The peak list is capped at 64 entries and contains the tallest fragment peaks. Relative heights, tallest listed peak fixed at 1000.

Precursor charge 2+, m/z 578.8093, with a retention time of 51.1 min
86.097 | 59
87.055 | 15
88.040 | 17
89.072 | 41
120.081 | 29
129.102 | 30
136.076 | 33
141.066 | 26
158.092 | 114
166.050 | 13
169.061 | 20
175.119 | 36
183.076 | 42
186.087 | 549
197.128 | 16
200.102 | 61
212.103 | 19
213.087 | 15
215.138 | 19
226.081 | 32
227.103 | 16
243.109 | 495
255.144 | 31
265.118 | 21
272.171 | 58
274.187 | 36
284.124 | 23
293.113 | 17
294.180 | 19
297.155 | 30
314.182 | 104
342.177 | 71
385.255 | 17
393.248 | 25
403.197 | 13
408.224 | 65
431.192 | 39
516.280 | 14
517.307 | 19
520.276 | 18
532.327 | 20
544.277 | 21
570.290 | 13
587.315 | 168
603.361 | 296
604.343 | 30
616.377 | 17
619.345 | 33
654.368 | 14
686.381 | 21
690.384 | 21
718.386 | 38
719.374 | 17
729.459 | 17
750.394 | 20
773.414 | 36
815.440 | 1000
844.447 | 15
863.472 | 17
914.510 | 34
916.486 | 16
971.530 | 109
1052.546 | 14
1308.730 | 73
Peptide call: NAGVPDAFIPR
P(correct): 99%
Formula: C52H81N15O15; Error: +0.3 ppm; Matched intensity: 76%; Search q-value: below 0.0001; Taxon: Sordaria macrospora; Measured neutral mass: 1155.604 Da
Annotation: 175.12 y1 | 272.17 y2 | 385.26 y3 | 532.33 y4 | 603.36 y5 | 718.39 y6 | 815.44 y7 | 408.22 y7++ | 914.51 y8 | 971.53 y9 | 186.09 b2 | 243.11 b3 | 342.18 b4 | 255.14 y2-NH3 | 169.06 b2-NH3 | 226.08 b3-NH3 | 87.06 a1 | 158.09 a2 | 314.18 a4 | 570.29 parent-NH3++ | 197.13 internal VP | 213.09 internal PD | 284.12 internal PDA | 431.19 internal PDAF | 544.28 internal PDAFI | 86.10 imm L/I | 88.04 imm D | 120.08 imm F
Likely interfering peptide: AQPEPPVVAASVPSEVR, charge 3, m/z 578.31; its peaks: 200.10 b2 | 274.19 y2 | 297.16 b3 | 587.32 y5 | 686.38 y6 | 719.37 b7 | 773.41 y7 | 844.45 y8

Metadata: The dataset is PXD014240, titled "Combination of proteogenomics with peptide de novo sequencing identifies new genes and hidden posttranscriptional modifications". The sample was taken from Sordaria macrospora. Sample details: strain: R19027 (wild type); genotype: wild type; genome: PRJNA391581; material: mycelium; time: 7 days; medium: BMM liquid medium; method: trypsin digestion, pH 8. Protein cleavage by trypsin.